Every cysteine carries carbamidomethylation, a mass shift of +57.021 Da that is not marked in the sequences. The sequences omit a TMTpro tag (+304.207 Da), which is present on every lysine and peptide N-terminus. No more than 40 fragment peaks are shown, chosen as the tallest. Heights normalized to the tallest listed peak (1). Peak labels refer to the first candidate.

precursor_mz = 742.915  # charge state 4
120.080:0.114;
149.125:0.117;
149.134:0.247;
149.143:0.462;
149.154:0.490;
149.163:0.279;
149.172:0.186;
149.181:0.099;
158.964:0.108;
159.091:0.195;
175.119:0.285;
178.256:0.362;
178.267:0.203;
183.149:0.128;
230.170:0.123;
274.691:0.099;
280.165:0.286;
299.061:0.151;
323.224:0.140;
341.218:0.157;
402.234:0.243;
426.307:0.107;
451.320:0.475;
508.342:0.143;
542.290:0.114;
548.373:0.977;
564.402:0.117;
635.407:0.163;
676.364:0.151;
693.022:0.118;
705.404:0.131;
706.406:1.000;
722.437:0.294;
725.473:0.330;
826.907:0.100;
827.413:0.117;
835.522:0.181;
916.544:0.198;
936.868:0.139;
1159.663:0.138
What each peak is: y1 (451.320), y2 (548.373), y2 2+ (274.691), y3 (635.407), y4 (722.437), y5 (835.522), b5 (706.406), b7 (916.544), b10 (1159.663), y4-NH3 (705.404), immonium F (120.080), immonium W (159.091)
Interpretation: VSGSAPISVGWFLDGNEIISSPK, probability 0.90
Modified residues: only the fixed ones | Theoretical neutral mass: 2967.6203 Da | Backbone bonds with an ion: 8 of 22 | From protein: Titin (Ttn, A2ASS6) | Protein positions: 7652-7674 | Protein's organism: Mus musculus | Precursor neutral mass: 2967.631 Da

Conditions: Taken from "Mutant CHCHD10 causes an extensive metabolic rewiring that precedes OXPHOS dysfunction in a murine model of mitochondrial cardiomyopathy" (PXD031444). Sample source (organism): Mus musculus. The sample: material: heart. Protease used: trypsin. Instrument used: Orbitrap Fusion Lumos. Fragmentation used: HCD.